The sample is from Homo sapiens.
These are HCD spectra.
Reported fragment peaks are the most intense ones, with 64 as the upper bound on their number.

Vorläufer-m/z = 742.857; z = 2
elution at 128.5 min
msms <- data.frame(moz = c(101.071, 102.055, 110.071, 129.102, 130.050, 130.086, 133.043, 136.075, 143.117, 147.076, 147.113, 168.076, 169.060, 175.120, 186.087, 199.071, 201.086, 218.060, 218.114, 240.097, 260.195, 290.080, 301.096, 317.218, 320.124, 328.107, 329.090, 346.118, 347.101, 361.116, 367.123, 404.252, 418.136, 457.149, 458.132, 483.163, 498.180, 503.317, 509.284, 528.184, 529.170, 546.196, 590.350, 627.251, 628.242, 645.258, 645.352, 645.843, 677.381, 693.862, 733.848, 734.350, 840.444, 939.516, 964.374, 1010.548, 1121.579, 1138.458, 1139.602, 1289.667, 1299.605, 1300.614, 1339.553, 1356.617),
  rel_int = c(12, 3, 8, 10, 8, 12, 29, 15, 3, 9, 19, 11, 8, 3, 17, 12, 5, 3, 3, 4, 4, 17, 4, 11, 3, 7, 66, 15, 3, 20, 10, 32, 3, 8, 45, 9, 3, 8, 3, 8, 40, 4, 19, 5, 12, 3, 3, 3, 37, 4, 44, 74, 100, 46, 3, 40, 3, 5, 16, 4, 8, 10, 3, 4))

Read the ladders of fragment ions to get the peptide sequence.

The precursor ion at m/z 742.857 carries charge 2+, so its neutral mass is 1483.699 Da.

We read the y series from the C-terminus, starting from water plus a proton (19.018):
y1 147.113: +128.095 = K
y2 260.195: +113.082 = L/I
y3 317.218: +57.023 = G
y4 404.252: +87.034 = S
y5 503.317: +99.065 = V
y6 590.350: +87.033 = S
y7 677.381: +87.031 = S
y8 840.444: +163.063 = Y
y9 939.516: +99.072 = V
y10 1010.548: +71.032 = A
y11 1139.602: +129.054 = E
What is left from the last y ion to MH+: 345.10 = an unread stretch

b ions: N-terminus first, starting mass one proton (1.007):
b2 186.087: +185.080 = tentatively A + N, or G + Q, order unknown
b3 346.118: +160.031 = C(+57.02)
b5 546.196: +200.078 = tentatively A + E, order unknown
b6 645.258: +99.062 = V

What the steps support is [185.080 Da]C[+57.0215]EAVYSSVSGLK; they leave the rest open. L is written for L/I.

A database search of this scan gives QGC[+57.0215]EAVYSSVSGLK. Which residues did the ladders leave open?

Gap 185.080 -> QG (185.080)
The whole peptide comes to 1483.698 Da, against 1483.699 measured.

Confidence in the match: 0.99
Annotated peaks: 101.071 = a(1), 102.055 = immonium E, 129.102 = y(1)-H2O, 130.086 = y(1)-NH3, 133.043 = immonium C(cam), 136.075 = immonium Y, 147.113 = y(1), 168.076 = b(2)-H2O, 169.060 = b(2)-NH3, 186.087 = b(2), 201.086 = int(EA), 218.060 = int(GC[+57.0215]), 260.195 = y(2), 290.080 = int(C[+57.0215]E), 317.218 = y(3), 328.107 = b(3)-H2O, 329.090 = b(3)-NH3, 346.118 = b(3), 347.101 = int(GC[+57.0215]E), 361.116 = int(C[+57.0215]EA), 404.252 = y(4), 418.136 = int(GC[+57.0215]EA), 457.149 = b(4)-H2O, 458.132 = b(4)-NH3, 503.317 = y(5), 528.184 = b(5)-H2O, 529.170 = b(5)-NH3, 546.196 = b(5), 590.350 = y(6), 627.251 = b(6)-H2O, 628.242 = b(6)-NH3, 645.258 = b(6), 677.381 = y(7), 733.848 = parent-H2O++, 734.350 = parent-NH3++, 840.444 = y(8), 939.516 = y(9), 964.374 = b(9)-H2O, 1010.548 = y(10), 1121.579 = y(11)-H2O, 1139.602 = y(11), 1299.605 = y(12), 1300.614 = y(12) iso1